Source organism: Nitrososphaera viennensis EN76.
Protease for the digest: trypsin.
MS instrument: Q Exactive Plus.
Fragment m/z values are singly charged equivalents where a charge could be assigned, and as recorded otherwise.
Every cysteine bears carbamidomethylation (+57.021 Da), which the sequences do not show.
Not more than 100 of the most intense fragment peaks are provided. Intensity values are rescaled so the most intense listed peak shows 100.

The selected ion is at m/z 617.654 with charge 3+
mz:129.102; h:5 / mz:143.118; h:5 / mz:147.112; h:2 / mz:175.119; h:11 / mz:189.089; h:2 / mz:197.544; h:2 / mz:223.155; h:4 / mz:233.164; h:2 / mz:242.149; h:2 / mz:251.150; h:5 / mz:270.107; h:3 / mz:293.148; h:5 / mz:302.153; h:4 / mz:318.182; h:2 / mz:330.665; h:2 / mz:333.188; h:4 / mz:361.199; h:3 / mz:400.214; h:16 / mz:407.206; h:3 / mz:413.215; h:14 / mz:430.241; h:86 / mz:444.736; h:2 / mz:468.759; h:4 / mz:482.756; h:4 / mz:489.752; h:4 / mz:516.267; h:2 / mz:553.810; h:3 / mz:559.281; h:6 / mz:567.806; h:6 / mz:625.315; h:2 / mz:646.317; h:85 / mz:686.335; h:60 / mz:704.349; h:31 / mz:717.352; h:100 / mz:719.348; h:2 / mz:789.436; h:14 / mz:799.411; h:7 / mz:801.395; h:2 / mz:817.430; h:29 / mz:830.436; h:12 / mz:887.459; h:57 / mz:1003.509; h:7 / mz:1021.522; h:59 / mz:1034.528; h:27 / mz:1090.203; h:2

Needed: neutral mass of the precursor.
With 1.00728 as the proton mass, (m/z − 1.00728) × 3 = 1849.940 Da.

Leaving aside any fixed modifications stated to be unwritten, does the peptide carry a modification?
None to report.

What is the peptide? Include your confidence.
HLQHSTLFGLASEPSAR
Probability: 0.99

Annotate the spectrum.
175.12 is y1, 189.09 is ST internal, 223.16 is a2, 242.15 is LQ internal, 251.15 is b2, 293.15 is b5-H2O++, 302.15 is b5++, 318.18 is LFG internal, 333.19 is y3, 361.20 is b3-H2O, 400.21 is b7-H2O++, 407.21 is y8-NH3++, 413.22 is y4-NH3, 430.24 is y4, 482.76 is b8++, 516.27 is b4, 559.28 is y5, 567.81 is b10++, 646.32 is y6, 686.34 is b6-H2O, 704.35 is b6, 717.35 is y7, 789.44 is a7, 817.43 is b7, 830.44 is y8, 887.46 is y9, 1003.51 is b9-H2O, 1021.52 is b9, 1034.53 is y10

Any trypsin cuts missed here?
Zero.

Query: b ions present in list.
b2, b4, b5, b6, b7, b8, b9 and b10.

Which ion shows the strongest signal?
It is y7 at m/z 717.352: the last 7 residues (ASEPSAR), charge 1+.

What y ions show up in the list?
y1, y3, y4, y5, y6, y7, y8, y9 and y10.